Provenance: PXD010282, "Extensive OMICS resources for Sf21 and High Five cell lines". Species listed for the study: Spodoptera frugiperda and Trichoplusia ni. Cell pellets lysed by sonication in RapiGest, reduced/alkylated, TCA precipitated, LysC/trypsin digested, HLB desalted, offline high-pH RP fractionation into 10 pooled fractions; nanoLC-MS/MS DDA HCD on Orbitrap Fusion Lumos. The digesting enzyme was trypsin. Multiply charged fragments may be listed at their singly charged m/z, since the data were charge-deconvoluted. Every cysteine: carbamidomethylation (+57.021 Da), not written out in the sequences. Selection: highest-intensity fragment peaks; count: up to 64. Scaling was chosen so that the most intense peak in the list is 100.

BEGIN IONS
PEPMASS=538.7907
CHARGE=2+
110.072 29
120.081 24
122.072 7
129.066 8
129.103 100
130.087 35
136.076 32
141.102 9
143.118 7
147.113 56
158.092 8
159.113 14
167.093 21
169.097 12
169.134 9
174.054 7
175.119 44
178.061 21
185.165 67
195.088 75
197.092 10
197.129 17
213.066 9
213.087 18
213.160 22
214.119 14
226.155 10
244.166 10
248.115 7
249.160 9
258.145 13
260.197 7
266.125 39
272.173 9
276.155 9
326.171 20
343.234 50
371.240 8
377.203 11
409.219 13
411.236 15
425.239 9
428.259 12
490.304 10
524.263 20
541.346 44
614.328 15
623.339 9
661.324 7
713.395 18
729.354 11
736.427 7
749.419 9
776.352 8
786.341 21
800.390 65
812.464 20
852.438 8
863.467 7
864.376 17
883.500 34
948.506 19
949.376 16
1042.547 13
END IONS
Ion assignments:
147.113	y1 +K
343.234	y3 +PV
490.304	y4 +F
749.419	y7 +GTT
863.467	y8 +N
214.119	b2 +VN
129.103	y1-H2O
130.087	y1-NH3
197.092	b2-NH3
120.081	Imm-F
Sequence: VNNGTTFPVK
Confidence in the match: secure, 99%
Also possible: none close
PTMs: none
Formula: C48H77N13O15
Precursor mass error: +0.6 ppm
Matched intensity: 24%
Bond coverage: 5 of 9
Measured neutral mass: 1075.567 Da
Residues whose order the peaks leave open: V1-N2, G4-T6, P8-V9